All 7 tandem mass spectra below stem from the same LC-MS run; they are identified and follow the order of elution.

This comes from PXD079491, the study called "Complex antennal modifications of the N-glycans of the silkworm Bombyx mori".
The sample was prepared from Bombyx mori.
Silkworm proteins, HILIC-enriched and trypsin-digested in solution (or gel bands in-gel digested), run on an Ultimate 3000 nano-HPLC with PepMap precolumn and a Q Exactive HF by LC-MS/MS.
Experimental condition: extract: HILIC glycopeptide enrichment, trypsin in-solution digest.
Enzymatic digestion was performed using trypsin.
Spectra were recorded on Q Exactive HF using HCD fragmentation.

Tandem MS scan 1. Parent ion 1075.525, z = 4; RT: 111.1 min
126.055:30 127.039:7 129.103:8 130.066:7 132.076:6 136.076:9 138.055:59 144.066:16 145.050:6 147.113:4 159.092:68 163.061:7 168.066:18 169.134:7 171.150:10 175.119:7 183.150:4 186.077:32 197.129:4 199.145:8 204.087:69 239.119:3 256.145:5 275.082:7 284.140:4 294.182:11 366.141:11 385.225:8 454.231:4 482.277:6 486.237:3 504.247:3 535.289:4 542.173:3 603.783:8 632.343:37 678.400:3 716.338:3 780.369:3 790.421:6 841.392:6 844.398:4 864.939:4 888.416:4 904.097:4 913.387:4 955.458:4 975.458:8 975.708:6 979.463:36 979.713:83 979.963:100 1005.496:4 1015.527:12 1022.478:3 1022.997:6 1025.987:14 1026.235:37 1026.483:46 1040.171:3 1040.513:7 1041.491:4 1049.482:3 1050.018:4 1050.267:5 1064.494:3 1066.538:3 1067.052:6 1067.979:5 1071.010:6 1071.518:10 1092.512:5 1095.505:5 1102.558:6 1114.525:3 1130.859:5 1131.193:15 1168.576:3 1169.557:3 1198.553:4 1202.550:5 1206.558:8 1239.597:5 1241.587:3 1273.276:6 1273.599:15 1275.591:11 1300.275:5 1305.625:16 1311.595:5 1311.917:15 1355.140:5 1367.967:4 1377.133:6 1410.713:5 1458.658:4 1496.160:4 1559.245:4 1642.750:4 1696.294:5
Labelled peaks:
y1 +K 147.113
y4 +PYQ 535.289
y5 +P 632.343
y9 1015.527
y10 +S 1102.558
y18++ 1022.478
y19++ +P 1071.010
y20++ +S 1114.525
y24++ 1355.140
y35++++ 979.463
y36++++ +W 1025.987
b2 +VV 199.145
b3 +W 385.225
b4 +P 482.277
b6 +PV 678.400
b29+++ 1095.505
y1-H2O 129.103
b19-NH3++ 1071.518
a2 171.150
internal-PPV 294.182
internal-QPPY 486.237
imm Y 136.076
imm W 159.092
y35++++ M+1 979.713
y35++++ M+2 979.963
y36++++ M+1 1026.235
y36++++ M+2 1026.483
Sequences that fit:
- VVWPPVPETNGYHNPQQQSPVYDNNAQHSPSAQPPYQK (90%)
Mods: none
Matched intensity: 48%
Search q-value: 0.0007

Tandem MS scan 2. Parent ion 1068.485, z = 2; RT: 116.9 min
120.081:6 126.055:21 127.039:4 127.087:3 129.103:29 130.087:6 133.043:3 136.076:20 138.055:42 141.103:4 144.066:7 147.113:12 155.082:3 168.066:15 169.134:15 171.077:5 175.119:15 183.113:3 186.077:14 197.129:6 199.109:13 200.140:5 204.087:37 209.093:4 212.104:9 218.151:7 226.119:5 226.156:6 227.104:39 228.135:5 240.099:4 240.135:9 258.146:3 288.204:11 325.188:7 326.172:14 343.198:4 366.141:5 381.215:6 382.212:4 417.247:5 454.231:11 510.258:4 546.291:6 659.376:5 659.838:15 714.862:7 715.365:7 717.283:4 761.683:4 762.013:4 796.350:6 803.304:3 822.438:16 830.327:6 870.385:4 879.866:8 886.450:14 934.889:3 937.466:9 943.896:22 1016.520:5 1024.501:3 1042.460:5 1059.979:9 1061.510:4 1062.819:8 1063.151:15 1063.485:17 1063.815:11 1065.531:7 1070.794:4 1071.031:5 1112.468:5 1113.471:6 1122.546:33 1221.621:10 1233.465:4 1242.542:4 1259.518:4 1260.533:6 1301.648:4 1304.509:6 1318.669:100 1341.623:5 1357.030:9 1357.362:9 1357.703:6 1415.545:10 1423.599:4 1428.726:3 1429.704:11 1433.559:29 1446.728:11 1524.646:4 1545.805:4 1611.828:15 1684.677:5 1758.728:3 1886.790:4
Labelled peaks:
y1 +K 147.113
y2 +A 218.151
y3 +Y 381.215
y4 +E 510.258
y7 +GND 796.350
y10 +GC(cam)V 1112.468
b2 +KP 226.156
b8 1024.501
y1-H2O 129.103
y1-NH3 130.087
y2-H2O 200.140
precursor-NH3++ 1059.979
imm F 120.081
imm C(cam) 133.043
imm Y 136.076
y10 M+1 1113.471
Sequences that fit:
- KPNIC(cam)TYFGC(cam)VGNDEYAK (90%)
Mods: carbamidomethylation on C5 and carbamidomethylation on C10
Matched intensity: 13%
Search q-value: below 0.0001
Likely also present: EKDEEKEDDDAEPEVQPVGQDYIEEIR (3+, m/z 1068.82): y1 175.119, b2 258.146, y2 288.204, y3 417.247, y4 546.291, y5 659.376, y6 822.438, y7 937.466, y8 1065.531, y9 1122.546, y10 1221.621, b11 1304.509, y11 1318.669, b12 1433.559, y12 1446.728, y13 1545.805, b15 1758.728, b16 1886.790

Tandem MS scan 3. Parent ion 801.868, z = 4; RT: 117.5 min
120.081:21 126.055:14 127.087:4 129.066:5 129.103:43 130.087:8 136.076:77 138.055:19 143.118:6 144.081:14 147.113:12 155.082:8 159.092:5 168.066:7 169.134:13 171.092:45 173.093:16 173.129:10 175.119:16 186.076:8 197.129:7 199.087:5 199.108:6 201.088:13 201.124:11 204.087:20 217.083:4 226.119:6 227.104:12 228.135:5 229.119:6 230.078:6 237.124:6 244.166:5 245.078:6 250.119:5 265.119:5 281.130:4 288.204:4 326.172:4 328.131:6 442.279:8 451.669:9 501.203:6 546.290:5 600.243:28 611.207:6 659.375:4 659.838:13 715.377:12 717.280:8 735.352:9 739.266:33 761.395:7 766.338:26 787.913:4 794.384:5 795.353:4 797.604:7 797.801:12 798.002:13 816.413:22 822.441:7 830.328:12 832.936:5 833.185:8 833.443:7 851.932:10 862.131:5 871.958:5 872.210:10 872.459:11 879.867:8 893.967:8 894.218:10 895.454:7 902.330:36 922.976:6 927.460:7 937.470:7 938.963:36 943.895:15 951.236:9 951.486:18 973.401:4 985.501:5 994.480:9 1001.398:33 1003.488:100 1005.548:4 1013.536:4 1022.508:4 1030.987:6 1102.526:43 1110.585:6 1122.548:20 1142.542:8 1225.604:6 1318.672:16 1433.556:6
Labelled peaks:
y1 +R 175.119
y2 +I 288.204
y4 +EE 546.290
y5 +I 659.375
y6 +Y 822.441
y7 +D 937.470
y9 +GQ 1122.548
y11 +PV 1318.672
y11++ 659.838
b12 1433.556
b12++ 717.280
b14++ +PE 830.328
b15++ +V 879.867
b16++ +Q 943.895
precursor-NH3++++ 797.604
imm Y 136.076
Sequences that fit:
- EKDEEKEDDDAEPEVQPVGQDYIEEIR (90%)
Mods: none
Matched intensity: 18%
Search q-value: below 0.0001

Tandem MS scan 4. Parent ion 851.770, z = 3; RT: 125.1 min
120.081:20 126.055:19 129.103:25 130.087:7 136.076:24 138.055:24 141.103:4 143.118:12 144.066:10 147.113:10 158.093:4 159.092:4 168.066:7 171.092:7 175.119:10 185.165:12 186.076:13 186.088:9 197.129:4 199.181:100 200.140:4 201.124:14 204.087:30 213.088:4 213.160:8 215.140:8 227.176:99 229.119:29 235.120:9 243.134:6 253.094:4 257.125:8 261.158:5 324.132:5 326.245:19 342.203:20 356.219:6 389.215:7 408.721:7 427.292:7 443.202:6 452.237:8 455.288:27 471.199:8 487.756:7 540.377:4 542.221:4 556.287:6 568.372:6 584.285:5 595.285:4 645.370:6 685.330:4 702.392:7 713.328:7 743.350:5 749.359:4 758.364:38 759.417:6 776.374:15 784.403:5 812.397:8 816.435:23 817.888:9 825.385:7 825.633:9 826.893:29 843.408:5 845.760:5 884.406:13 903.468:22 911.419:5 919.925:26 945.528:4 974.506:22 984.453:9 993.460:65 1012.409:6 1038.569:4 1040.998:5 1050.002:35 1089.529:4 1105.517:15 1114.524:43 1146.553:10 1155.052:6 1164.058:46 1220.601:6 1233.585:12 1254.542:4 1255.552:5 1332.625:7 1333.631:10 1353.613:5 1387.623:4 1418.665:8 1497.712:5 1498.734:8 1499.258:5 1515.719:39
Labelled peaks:
y1 +K 147.113
y3 +GG 261.158
y5 +GA 389.215
y9 702.392
y10 +G 759.417
y11 +G 816.435
y11++ 408.721
y12 +S 903.468
y12++ 452.237
y13 +A 974.506
y13++ 487.756
y14 +D 1089.529
y15 +G 1146.553
y16 +S 1233.585
y18 +GQ 1418.665
y19 +P 1515.719
y19++ 758.364
y20++ +H 826.893
y21++ +D 884.406
y22++ +A 919.925
y23++ +F 993.460
y24++ +I 1050.002
y25++ +E 1114.524
y25+++ 743.350
y26++ +V 1164.058
y26+++ 776.374
y27++ +L 1220.601
b2 +LL 227.176
b3 +V 326.245
b4 +E 455.288
b5 +I 568.372
b9 1038.569
y1-H2O 129.103
y1-NH3 130.087
y19-H2O 1497.712
y19-H2O++ 749.359
y20-H2O++ 817.888
y22-NH3++ 911.419
y23-H2O++ 984.453
y24-H2O++ 1040.998
y25-H2O++ 1105.517
y26-H2O++ 1155.052
a2 199.181
a4 427.292
a5 540.377
precursor-H2O+++ 845.760
internal-GQ-CO 158.093
internal-LV-CO 185.165
internal-GQ 186.088
internal-VE-CO 201.124
internal-LV 213.160
internal-EI-CO 215.140
internal-VE 229.119
internal-HP 235.120
internal-EI 243.134
internal-DH 253.094
internal-ADH 324.132
internal-LVE 342.203
internal-FADH 471.199
internal-PGQSGD 542.221
imm F 120.081
Sequences that fit:
- LLVEIFADHPGQSGDASGGAGGKGAGGK (99%)
Mods: none
Matched intensity: 77%
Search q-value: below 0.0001

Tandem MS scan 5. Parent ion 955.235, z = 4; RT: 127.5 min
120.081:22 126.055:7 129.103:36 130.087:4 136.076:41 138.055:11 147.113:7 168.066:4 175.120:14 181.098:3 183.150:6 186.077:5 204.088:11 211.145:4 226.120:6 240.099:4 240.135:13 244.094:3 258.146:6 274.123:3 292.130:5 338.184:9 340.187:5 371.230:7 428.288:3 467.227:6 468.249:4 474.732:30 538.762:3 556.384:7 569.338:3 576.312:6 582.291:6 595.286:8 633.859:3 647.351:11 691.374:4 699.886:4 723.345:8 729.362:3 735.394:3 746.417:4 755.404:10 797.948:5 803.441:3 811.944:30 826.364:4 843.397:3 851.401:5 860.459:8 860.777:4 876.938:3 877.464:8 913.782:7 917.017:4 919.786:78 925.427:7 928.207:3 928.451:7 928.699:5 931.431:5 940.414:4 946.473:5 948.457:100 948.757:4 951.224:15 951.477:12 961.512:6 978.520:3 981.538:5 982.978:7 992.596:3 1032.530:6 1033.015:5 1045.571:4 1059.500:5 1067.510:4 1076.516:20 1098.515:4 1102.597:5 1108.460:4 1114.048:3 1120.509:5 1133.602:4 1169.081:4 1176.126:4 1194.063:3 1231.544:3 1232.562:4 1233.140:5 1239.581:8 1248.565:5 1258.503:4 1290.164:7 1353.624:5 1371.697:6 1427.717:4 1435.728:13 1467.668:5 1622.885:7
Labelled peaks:
y1 +R 175.120
y2 +Y 338.184
y3 +E 467.227
y4 +Q 595.286
y5 +Q 723.345
y6 +Q 851.401
y7 +P 948.457
y7++ 474.732
y8 +Q 1076.516
y8++ 538.762
y9 +Y 1239.581
y10 +N 1353.624
y11 +N 1467.668
y17++ 1098.515
b4 428.288
b5 +K 556.384
b10++ 569.338
b11++ +E 633.859
b12++ +D 691.374
b13++ +Q 755.404
b14 +L 1622.885
b14++ 811.944
b16++ +PL 917.017
b17++ +E 981.538
b18++ +Q 1045.571
b19+++ +N 735.394
b20++ +F 1176.126
b21++ +N 1233.140
b22++ +N 1290.164
b23++ +Y 1371.697
b24++ +Q 1435.728
b26+++ +PQ 1032.530
y7-NH3 931.431
b2-NH3 211.145
internal-QP 226.120
internal-DQ 244.094
internal-YQ 292.130
internal-PLE 340.187
internal-PLEQ 468.249
internal-PEQQV 582.291
internal-PLEQNF 729.362
imm F 120.081
imm Y 136.076
Sequences that fit:
- KVSLKPEQQVEDQLPLEQNFNNYQPQQQEYR (99%)
Mods: none
Matched intensity: 52%
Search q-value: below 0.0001
Likely also present: FDHVDVNDEGEYFC(cam)TATNVAGTATAR (3+, m/z 954.09): y6 576.312, y7 647.351, y8 746.417, y9 860.459, y10 961.512, y12 1133.602

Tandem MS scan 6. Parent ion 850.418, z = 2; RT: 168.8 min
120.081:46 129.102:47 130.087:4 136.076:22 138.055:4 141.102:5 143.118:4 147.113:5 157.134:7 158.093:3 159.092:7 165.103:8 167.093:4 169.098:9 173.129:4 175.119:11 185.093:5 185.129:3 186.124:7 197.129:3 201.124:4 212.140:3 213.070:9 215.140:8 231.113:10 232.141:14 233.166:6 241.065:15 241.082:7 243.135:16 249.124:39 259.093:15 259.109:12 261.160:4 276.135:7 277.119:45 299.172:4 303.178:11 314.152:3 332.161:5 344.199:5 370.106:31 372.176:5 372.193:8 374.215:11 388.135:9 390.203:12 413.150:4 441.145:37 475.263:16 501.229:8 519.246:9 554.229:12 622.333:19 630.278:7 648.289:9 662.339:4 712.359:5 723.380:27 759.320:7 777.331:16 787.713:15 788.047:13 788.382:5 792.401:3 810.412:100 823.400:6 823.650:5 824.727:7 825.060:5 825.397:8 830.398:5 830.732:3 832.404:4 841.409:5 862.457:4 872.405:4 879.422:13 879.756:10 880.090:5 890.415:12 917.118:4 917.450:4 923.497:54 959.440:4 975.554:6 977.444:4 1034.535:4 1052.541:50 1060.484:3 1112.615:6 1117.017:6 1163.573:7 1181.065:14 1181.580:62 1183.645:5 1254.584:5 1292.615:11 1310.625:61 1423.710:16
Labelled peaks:
y1 +R 175.119
y2 +G 232.141
y3 +A 303.178
y4 +A 374.215
y5 +T 475.263
y6 +F 622.333
y7 +T 723.380
y8 +S 810.412
y9 +I 923.497
y10 +E 1052.541
y11 +E 1181.580
y12 +E 1310.625
y13 +I 1423.710
y13++ 712.359
b2 +EF 277.119
b3 +I 390.203
b4 +E 519.246
b5 +E 648.289
b6 +E 777.331
b7 +I 890.415
b8 +S 977.444
y1-NH3 158.093
y8-H2O 792.401
y10-H2O 1034.535
y11-H2O 1163.573
y12-H2O 1292.615
b2-H2O 259.109
b3-H2O 372.193
b5-H2O 630.278
b6-H2O 759.320
b7-H2O 872.405
b8-H2O 959.440
b9-H2O 1060.484
a2 249.124
precursor-H2O++ 841.409
internal-IS-CO 173.129
internal-IS 201.124
internal-IE-CO 215.140
internal-FI-CO 233.166
internal-EE-H2O 241.082
internal-IE 243.135
internal-EE 259.093
internal-FI 261.160
internal-IEE 372.176
internal-EEE 388.135
imm F 120.081
Sequences that fit:
- EFIEEEISTFTAAGR (99%)
Mods: none
Matched intensity: 64%
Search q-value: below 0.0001

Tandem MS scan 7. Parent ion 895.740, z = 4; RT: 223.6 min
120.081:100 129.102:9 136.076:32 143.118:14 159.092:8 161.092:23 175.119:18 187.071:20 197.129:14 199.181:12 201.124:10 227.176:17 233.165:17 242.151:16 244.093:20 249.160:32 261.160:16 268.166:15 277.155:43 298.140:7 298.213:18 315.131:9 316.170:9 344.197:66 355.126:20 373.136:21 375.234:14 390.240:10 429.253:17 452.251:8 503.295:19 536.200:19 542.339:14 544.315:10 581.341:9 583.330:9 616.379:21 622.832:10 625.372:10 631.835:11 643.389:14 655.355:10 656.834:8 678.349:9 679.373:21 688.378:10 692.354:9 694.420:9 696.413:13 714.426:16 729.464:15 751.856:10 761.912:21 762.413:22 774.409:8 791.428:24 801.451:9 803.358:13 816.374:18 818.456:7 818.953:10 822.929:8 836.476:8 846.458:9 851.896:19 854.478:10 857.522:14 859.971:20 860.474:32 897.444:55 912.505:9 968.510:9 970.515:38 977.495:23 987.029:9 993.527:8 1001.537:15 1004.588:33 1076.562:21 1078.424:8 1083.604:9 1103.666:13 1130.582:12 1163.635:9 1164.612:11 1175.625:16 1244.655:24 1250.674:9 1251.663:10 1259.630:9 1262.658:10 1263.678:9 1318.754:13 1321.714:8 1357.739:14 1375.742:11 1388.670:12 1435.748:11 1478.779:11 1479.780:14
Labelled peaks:
y1 +R 175.119
y3 +SI 375.234
y4 +Q 503.295
y5 +I 616.379
y6 +I 729.464
y7 +Q 857.522
y8 +F 1004.588
y9 +V 1103.666
y12 +GSA 1318.754
y13 +C(cam) 1478.779
y16++ +FVV 912.505
b3 +EDQ 373.136
b4 +Y 536.200
b7 +PVA 803.358
b3-H2O 355.126
internal-PVA 268.166
internal-PWLLA 581.341
imm F 120.081
imm Y 136.076
imm W 159.092
y13 M+1 1479.780
Sequences that fit:
- EDQYPVAPWLLALFIFVVC(cam)GSAVFQIIQSIR (90%)
Mods: carbamidomethylation on C19
Matched intensity: 27%
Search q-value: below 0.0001
Likely also present: LIAMLTASAEEEEGGEAA (2+, m/z 896.43): y2 161.092, b2 227.176, b3 298.213, b4 429.253, b5 542.339, b6 643.389, b7 714.426, b8 801.451, b10 1001.537, y11 1078.424, b11 1130.582, b13 1388.670